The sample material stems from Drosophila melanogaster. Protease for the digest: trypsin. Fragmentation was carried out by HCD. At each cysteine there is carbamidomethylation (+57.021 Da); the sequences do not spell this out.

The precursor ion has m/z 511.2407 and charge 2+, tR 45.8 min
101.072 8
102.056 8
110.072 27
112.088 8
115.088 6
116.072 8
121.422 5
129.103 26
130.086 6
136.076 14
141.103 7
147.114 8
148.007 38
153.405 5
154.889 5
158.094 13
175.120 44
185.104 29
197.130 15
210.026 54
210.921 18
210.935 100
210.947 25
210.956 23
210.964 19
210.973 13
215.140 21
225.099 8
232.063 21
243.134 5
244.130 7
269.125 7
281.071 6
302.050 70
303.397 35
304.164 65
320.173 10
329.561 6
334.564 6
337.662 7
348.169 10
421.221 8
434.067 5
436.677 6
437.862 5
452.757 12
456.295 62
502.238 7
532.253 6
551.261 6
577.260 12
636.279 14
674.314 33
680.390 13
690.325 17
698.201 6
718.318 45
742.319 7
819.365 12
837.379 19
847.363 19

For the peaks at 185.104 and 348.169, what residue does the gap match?
Between the peaks lies a gap of 163.065, matching tyrosine (Y), for which the residue mass is 163.063.

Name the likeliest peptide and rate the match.
(+27.99)-RYPSGEER
Conf.: 85%

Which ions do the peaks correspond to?
y1 at 175.120 | y2 at 304.164 | y5 at 577.260 | y6 at 674.314 | y6^2 at 337.662 | y7 at 837.379 | b1 at 185.104 | b2 at 348.169 | b4 at 532.253 | b6 at 718.318 | b7 at 847.363 | y1-NH3 at 158.094 | y7-H2O at 819.365 | a2 at 320.173 | a6 at 690.325 | precursor-H2O^2 at 502.238 | E immonium at 102.056 | R-NH3 immonium at 112.088 | Y immonium at 136.076

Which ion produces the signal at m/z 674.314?
You are looking at y6 at m/z 674.314, which corresponds to the last 6 residues (PSGEER), charge 1+.

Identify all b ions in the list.
b1, b2, b4, b6 and b7.

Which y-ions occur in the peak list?
y1, y2, y5, y6 and y7.

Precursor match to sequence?
m/z (calc) = 511.2385; error = +4.3 ppm.